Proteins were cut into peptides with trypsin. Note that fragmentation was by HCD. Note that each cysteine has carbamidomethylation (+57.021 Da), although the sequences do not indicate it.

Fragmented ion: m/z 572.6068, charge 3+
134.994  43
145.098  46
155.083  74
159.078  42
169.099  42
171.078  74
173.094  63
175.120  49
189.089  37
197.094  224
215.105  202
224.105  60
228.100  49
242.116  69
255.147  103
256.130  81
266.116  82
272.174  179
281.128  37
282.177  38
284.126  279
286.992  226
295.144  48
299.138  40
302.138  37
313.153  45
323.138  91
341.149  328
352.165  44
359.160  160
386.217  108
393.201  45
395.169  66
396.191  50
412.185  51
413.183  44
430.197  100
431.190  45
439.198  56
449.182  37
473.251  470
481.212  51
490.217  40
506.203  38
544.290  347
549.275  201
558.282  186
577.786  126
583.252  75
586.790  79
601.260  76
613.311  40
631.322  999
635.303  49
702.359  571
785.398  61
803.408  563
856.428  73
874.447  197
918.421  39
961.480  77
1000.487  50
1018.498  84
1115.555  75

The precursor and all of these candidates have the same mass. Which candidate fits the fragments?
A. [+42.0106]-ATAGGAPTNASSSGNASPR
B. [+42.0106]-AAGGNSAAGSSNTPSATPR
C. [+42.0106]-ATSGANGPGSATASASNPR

C, sequence [+42.0106]-ATSGANGPGSATASASNPR.

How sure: 99%
Identified fragments:
- internal-AT-28, 145.098
- internal-GP, 155.083
- internal-SA, 159.078
- internal-TS-18, 171.078
- internal-AT, 173.094
- y1, 175.120
- internal-TS, 189.089
- b2-18, 197.094
- b2, 215.105
- internal-PGS-18, 224.105
- internal-PGS, 242.116
- y2-17, 255.147
- y2, 272.174
- internal-SNP-18, 281.128
- b3-18, 284.126
- internal-SNP, 299.138
- b3, 302.138
- internal-PGSA, 313.153
- b4-18, 341.149
- b4, 359.160
- y3, 386.217
- y8-18^2+, 393.201
- b5-18, 412.185
- b5, 430.197
- y4, 473.251
- y5, 544.290
- y12-18^2+, 549.275
- y12^2+, 558.282
- y13-18^2+, 577.786
- b7-18, 583.252
- y13^2+, 586.790
- b7, 601.260
- y6-18, 613.311
- y6, 631.322
- y14-17^2+, 635.303
- y7, 702.359
- y8-18, 785.398
- y8, 803.408
- y9-18, 856.428
- y9, 874.447
- y10, 961.480
- y11-18, 1000.487
- y11, 1018.498
- y12, 1115.555